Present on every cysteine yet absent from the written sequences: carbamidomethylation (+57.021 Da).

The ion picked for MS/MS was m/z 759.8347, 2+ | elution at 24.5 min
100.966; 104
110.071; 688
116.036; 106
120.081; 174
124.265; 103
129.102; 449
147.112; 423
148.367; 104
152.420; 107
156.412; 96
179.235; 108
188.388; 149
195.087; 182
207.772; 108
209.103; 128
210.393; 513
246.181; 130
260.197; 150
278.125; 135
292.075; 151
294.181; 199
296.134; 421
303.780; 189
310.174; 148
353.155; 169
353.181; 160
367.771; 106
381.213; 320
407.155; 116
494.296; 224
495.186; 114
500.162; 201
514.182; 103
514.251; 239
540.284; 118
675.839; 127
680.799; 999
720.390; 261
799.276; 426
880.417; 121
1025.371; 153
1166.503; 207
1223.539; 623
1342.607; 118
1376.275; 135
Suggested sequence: SAHGGNDCPELSFK (confidence 99%)
Backbone bonds with an ion: 9 of 13; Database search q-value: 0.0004; Source protein: Hemicentin-1-like (LOC116297261, A0A6P8I0R0); Protein positions: 638-651; Observed mass: 1517.655 Da; Cleavage: one end was not made by the enzyme; Stretches of unproven order: S1-A2, G5-D7, P9-E10
Peak assignments:
imm(H)	110.07
imm(F)	120.08
y1-H2O	129.10
y1	147.11
int HG	195.09
int AH	209.10
b3-H2O	278.13
y2	294.18
b3	296.13
b4	353.16
y3	381.21
y4	494.30
y12++	680.80
y6	720.39
b8	799.28
y7	880.42
b10	1025.37
y10	1166.50
y11	1223.54

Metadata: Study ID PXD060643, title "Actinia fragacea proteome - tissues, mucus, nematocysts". Species: Actinia fragacea. Protease used: trypsin. Tandem mass spectra were obtained on Q Exactive HF by means of HCD fragmentation.